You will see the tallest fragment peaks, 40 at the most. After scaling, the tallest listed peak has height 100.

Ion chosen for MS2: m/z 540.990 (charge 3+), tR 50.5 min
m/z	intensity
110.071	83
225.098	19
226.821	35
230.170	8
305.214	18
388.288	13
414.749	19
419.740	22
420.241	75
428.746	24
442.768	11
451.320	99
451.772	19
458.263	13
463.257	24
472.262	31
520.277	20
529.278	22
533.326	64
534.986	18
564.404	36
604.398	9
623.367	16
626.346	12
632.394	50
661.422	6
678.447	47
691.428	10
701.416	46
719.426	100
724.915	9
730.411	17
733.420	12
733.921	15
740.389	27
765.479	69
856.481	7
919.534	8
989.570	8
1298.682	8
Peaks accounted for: 451.320 [y1 +K(+304.21)]; 564.404 [y2 +I]; 678.447 [y3 +N]; 765.479 [y4 +S]; 451.772 [y5++ +H]; 989.570 [y6 +S]; 420.241 [b1 +(+304.21)-N(+0.98)]; 533.326 [b2 +L]; 632.394 [b3 +V]; 719.426 [b4 +S]; 856.481 [b5 +H]; 428.746 [b5++]; 472.262 [b6++ +S]; 529.278 [b7++ +N]; 661.422 [y3-NH3]; 442.768 [y5-H2O++]; 701.416 [b4-H2O]; 419.740 [b5-H2O++]; 463.257 [b6-H2O++]; 520.277 [b7-H2O++]; 604.398 [a3]; 691.428 [a4]; 534.986 [p-H2O+++]; 225.098 [SH internal]; 110.071 [immonium H]; 305.214 [cleaved tag]
Suggested sequence: (+304.21)-N(+0.98)LVSHSNIK(+304.21) 99%
Calculated monoisotopic mass: 1619.9492 Da | Share of listed intensity explained: 82% | Bonds covered: 8 of 8 | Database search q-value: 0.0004 | Taxon: Bdellovibrio bacteriovorus | Neutral mass: 1619.948 Da | Residues the ladder does not order: none

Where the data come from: Proteins were subjected to digestion with trypsin. Note that the instrument was Orbitrap Fusion Lumos.